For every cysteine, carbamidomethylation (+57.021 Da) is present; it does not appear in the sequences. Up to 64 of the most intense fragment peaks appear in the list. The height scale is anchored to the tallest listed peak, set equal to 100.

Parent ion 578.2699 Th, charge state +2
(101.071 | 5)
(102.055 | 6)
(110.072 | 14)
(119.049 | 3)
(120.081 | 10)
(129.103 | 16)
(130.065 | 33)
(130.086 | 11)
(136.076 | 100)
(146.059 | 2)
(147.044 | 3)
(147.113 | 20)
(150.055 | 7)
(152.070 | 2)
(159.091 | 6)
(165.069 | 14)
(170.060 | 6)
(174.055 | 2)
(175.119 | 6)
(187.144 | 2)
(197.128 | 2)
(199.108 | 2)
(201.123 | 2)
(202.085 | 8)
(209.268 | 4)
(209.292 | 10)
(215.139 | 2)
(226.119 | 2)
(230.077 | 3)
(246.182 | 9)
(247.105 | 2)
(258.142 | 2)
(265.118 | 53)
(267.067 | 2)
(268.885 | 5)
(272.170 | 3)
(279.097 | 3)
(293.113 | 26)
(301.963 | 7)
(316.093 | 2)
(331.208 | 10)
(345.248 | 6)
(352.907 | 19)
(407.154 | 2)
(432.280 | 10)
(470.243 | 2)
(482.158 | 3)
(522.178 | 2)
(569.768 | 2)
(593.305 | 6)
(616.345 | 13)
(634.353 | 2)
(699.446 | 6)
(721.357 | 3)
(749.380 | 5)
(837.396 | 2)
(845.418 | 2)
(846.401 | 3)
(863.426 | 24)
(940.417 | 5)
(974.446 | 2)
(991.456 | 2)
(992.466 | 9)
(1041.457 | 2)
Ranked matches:
  YENDW[Oxidation]SVVK (90%)
Formula: C52H74N12O18; Matched intensity: 59%; Bonds covered: 8 of 8; Measured neutral mass: 1154.525 Da; Order not fixed by the main ion series: none
Annotation: {"immonium E": 102.055, "y_1-H2O": 129.103, "y_1-NH3": 130.086, "immonium Y": 136.076, "y_1": 147.113, "immonium W": 159.091, "internal-ND": 230.077, "y_2": 246.182, "a_2": 265.118, "b_2": 293.113, "y_3": 345.248, "b_3": 407.154, "y_4": 432.280, "b_4": 522.178, "y_5-H2O": 616.345, "y_5": 634.353, "y_6": 749.380, "y_7-H2O": 845.418, "y_7-NH3": 846.401, "y_7": 863.426, "y_8-H2O": 974.446, "y_8": 992.466}

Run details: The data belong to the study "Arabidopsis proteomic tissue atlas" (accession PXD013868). Origin (species): Arabidopsis thaliana. Experimental condition: strain: Columbia-0; genotype: wild type. Cleaved with trypsin. The peptide ions were fragmented by HCD; the mass spectrometer was Q Exactive HF.